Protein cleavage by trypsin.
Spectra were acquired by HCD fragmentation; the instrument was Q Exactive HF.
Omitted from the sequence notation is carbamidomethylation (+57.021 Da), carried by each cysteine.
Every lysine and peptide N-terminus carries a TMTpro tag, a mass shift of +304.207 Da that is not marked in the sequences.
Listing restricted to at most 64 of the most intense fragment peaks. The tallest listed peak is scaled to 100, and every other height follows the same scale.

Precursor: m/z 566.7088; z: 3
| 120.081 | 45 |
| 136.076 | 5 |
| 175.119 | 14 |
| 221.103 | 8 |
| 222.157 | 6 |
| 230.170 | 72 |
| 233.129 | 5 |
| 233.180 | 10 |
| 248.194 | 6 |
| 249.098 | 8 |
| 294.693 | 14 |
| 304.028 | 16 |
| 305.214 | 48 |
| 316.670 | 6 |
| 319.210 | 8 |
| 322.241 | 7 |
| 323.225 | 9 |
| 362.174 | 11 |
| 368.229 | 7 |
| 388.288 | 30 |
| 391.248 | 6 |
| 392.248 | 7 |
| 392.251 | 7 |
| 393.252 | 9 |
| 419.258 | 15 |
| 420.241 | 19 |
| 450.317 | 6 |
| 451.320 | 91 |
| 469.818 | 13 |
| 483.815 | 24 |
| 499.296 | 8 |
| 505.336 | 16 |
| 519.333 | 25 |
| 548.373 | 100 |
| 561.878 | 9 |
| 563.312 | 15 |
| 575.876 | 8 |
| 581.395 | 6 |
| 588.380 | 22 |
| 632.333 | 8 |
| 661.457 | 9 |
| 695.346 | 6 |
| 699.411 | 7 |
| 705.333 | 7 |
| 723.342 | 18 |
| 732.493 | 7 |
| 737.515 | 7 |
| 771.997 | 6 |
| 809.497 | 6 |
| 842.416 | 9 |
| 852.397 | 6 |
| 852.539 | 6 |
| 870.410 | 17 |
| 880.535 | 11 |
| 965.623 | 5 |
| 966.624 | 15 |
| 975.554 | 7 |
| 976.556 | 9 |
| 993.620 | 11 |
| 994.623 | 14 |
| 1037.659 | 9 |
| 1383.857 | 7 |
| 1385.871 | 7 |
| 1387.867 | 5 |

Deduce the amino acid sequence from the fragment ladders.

Neutral precursor mass: 1697.105 Da, from m/z 566.7088 at charge 3+.

y ladder (C-terminus first), start = water + proton (19.018):
y1 451.320: +432.302 = K(+304.21)
y2 548.373: +97.053 = P
y3 661.457: +113.084 = L/I
y4 732.493: +71.036 = A
The whole peptide (MH+) lies 965.62 above the last y ion, matching a gap that this step does not resolve

b fragments, read from the N-terminus, starting with one proton (1.007):
b1 737.515: +736.508 = K(+304.21) with the terminal +304.21
b3 966.624: +229.109 = tentatively Q + T, order unknown
b4 1037.659: +71.035 = A
Spacing between the final b ion and MH+ minus water: 642.44 = a gap that this step does not resolve

Sequence with mass gaps: K[229.109 Da]ALPK. L stands for leucine or isoleucine, which have the same mass.

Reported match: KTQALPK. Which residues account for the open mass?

TQ weighs 229.106, for the gap of 229.109.
Total: 1697.102 Da calculated, 1697.105 Da from the precursor.

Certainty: very strong, 99%
Peaks accounted for: {"548.37": "y2", "451.32": "y1", "305.21": "tag ion", "519.33": "b4++", "483.82": "b3++", "966.62": "b3", "1037.66": "b4", "661.46": "y3", "575.88": "b5++", "732.49": "y4", "737.52": "b1"}